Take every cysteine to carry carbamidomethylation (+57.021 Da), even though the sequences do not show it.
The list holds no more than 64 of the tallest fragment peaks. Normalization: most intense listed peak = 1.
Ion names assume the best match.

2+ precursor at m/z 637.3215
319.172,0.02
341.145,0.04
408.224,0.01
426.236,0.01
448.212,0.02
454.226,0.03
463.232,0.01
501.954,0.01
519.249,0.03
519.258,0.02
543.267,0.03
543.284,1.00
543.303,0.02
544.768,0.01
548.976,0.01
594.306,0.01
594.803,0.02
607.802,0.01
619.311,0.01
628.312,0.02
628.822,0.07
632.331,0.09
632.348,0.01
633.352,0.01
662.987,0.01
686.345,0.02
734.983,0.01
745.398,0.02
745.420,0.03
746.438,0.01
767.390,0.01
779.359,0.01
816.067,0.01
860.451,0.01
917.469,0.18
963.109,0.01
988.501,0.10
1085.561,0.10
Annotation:
319.172: y3
341.145: internal-PAGD
448.212: y4
454.226: internal-PAGDI
519.249: y5
543.284: y11++
628.312: precursor-H2O++
628.822: precursor-NH3++
632.331: y6
745.420: y7
860.451: y8
917.469: y9
988.501: y10
1085.561: y11
Call: STPAGDILAEGSR - 0.99
Mods: none | Mass error: -2.0 ppm | Bond coverage: 9 of 12 | Source protein: Tungsten-containing aldehyde ferredoxin oxidoreductase (NEF87_000184, A0ABY6HK49) | Protein positions: 402-414 | Species: Candidatus Lokiarchaeum | Stretches of unproven order: S1-T2, G11-R13

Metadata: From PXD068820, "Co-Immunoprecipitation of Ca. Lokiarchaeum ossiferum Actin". This sample is of Candidatus Lokiarchaeum ossiferum origin. The digest was prepared with trypsin. Acquired on timsTOF HT.